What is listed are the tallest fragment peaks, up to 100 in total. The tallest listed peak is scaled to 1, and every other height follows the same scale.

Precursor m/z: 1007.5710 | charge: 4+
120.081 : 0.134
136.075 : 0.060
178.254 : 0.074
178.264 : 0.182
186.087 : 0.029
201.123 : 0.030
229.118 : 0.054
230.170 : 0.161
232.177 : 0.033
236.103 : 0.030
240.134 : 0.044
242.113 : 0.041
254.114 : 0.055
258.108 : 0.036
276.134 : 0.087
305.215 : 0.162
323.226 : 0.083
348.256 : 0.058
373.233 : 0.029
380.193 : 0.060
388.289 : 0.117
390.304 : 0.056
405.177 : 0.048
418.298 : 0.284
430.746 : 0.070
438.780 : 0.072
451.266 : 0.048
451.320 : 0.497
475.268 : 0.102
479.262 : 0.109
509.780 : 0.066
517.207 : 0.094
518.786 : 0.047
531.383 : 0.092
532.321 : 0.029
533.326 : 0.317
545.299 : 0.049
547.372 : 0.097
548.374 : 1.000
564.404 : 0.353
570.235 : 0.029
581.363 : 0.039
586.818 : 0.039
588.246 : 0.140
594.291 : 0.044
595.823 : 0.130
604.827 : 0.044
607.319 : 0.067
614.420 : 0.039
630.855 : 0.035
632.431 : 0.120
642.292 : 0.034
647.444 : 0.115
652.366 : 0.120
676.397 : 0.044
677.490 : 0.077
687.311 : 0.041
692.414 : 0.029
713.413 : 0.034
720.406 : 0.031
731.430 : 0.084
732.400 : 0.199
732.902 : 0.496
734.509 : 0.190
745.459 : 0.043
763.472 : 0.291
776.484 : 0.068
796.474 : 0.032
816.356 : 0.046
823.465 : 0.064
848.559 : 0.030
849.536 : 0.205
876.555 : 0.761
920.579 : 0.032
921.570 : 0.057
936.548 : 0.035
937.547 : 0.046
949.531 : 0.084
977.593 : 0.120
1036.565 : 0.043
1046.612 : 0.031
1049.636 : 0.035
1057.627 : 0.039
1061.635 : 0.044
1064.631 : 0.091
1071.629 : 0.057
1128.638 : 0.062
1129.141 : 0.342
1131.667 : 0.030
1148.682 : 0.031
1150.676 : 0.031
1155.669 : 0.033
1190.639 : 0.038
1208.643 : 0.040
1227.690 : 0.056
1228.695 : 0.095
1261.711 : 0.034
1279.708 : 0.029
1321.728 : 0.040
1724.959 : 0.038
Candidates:
* (+304.21)-LDPTFASATLLFQK(+304.21)DPPANVQLFQEVPK(+304.21) 0.99
PTMs: a TMTpro tag on the N-terminus, a TMTpro tag on K14 and a TMTpro tag on K28 | Elemental formula: C169[13C]21H299N37[15N]6O51 | Protein: Xanthine dehydrogenase/oxidase (Xdh, Q00519) | Protein positions: 541-568 | Residues the ladder does not order: P3-T4, F5-A6, A8-T9, L11-K14, P16-A18, N19-Q24
Interpreted peaks: 120.081 [imm F], 305.215 [cleaved tag], 380.193 [int. PPAN], 390.304 [a1], 405.177 [int. FQE], 418.298 [b1], 451.320 [y1], 479.262 [int. PPANV], 533.326 [b2], 548.374 [y2], 607.319 [int. PPANVQ], 647.444 [y3], 676.397 [int. QK(+304.21)D], 713.413 [b4-H2O], 731.430 [b4], 776.484 [y4], 823.465 [int. FQK(+304.21)D], 949.531 [b6], 1036.565 [b7], 1071.629 [b14++], 1129.141 [b15++], 1150.676 [y15-H2O++], 1190.639 [b9-H2O], 1208.643 [b9], 1261.711 [b18++], 1321.728 [b10]

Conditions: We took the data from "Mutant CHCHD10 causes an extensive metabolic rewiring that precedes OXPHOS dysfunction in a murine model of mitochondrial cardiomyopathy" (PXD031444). Sample organism: Mus musculus. Sample details: material: heart. Proteins were digested with trypsin. Instrument = Orbitrap Fusion Lumos; fragmentation = HCD.